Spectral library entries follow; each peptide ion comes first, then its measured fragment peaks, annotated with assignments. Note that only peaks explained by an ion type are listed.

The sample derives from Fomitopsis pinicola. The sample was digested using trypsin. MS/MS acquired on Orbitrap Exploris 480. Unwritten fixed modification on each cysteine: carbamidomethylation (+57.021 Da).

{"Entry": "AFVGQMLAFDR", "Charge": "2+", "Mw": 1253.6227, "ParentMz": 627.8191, "mz_array": [120.081, 175.119, 191.118, 219.113, 508.251, 621.339, 752.380, 937.451, 1036.527], "intensity_array": [97, 32, 60, 45, 28, 25, 35, 100, 45], "ann": ["imm(F)", "y1", "a2", "b2", "y4", "y5", "y6", "y8", "y9"]}
Chance of being right: 99%

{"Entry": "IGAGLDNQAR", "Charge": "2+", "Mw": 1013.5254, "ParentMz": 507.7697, "mz_array": [143.118, 171.113, 175.119, 299.169, 488.256, 603.287, 751.360, 844.426, 901.453], "intensity_array": [58, 57, 100, 25, 28, 35, 95, 22, 32], "ann": ["a2", "b2", "y1", "b4", "y4", "y5", "b8-H2O", "y8", "y9"]}
Chance of being right: 99%